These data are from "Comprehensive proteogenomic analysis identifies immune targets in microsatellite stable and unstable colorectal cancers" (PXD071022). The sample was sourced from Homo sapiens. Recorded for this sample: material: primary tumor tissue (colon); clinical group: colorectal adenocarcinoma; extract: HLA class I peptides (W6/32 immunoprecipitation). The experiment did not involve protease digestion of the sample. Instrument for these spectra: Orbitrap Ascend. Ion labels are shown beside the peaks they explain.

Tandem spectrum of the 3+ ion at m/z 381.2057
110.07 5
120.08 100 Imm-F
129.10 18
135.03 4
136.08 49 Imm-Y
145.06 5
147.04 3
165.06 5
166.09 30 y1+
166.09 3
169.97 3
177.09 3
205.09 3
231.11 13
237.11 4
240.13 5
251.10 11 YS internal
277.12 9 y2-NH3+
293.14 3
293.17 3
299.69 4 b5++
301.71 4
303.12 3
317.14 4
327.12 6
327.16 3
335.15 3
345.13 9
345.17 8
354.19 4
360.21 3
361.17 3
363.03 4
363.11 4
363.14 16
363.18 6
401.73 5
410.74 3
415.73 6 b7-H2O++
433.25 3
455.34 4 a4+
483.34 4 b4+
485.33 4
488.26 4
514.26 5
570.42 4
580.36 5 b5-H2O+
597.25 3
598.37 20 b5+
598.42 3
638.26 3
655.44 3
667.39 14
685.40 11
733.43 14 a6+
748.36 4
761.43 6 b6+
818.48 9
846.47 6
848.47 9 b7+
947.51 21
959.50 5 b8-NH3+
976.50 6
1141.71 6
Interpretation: RKVVDYSQF - 99%
Formula: C52H80N14O15
Calculated mass: 1140.5928 Da
Precursor mass error: +2.2 ppm
Bond coverage: 5 of 8
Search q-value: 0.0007
Protein's organism: Homo sapiens